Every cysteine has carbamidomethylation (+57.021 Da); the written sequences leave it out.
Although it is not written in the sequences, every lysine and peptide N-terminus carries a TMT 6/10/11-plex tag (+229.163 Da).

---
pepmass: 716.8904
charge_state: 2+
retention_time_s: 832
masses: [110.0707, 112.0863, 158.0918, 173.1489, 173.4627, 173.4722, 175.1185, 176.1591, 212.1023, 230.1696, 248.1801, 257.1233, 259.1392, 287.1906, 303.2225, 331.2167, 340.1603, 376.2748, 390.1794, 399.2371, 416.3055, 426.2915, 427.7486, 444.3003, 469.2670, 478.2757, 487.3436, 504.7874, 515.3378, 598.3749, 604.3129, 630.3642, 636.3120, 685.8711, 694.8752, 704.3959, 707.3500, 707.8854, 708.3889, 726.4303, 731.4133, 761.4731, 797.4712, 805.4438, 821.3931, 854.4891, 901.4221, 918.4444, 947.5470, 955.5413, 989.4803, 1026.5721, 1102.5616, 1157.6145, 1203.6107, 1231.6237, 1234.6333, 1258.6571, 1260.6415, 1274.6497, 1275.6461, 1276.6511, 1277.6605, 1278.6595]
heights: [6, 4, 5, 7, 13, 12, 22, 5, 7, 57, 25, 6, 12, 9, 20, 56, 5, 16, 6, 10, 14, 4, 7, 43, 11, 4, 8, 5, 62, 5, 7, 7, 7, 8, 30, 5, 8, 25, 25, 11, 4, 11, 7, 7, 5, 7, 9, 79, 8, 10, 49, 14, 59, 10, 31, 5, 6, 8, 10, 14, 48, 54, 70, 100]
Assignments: 175.1185 -> y1+, 636.3120 -> y6+, 707.3500 -> y7+, 821.3931 -> y8+, 918.4444 -> y9+, 989.4803 -> y10+, 1102.5616 -> y11+, 331.2167 -> b1+, 444.3003 -> b2+, 515.3378 -> b3+, 726.4303 -> b5+, 797.4712 -> b6+, 854.4891 -> b7+, 955.5413 -> b8+, 1026.5721 -> b9+, 1157.6145 -> b10+, 1258.6571 -> b11+, 158.0918 -> y1-NH3+, 259.1392 -> y2-NH3+, 390.1794 -> y3-NH3+, 901.4221 -> y9-NH3+, 426.2915 -> b2-H2O+, 303.2225 -> a1+, 416.3055 -> a2+, 487.3436 -> a3+, 707.8854 -> prec-H2O++, 212.1023 -> int PN, 340.1603 -> int PNAG, 112.0863 -> R-NH3 immonium, 230.1696 -> intact tag, 708.3889 -> prec-H2O++ 13C
Rank 1: TIAPNAGTAMTR 99%
Monoisotopic mass: 1431.7707 Da | Precursor mass error: -3.1 ppm | Explained intensity: 54% | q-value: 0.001 | Source protein: Peroxisomal hydratase-dehydrogenase-epimerase (CTHT_0039010, G0S3V4) | Residues: 484-495 | Taxon: Chaetomium thermophilum | Measured neutral mass: 1431.766 Da | Order not fixed by the main ion series: none

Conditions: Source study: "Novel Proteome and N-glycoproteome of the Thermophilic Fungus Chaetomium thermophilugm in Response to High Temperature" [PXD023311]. Species: Thermochaetoides thermophila. Experimental condition: strain: CGMCC 3.17990; material: mycelium; medium: CCM medium; time: 3 days growth; temperature: 30, 50 and 55 °C mixed in one TMT set; fraction: 1. The protein sample was treated with trypsin for digestion. Spectra were acquired by HCD fragmentation; the instrument was Q Exactive Plus.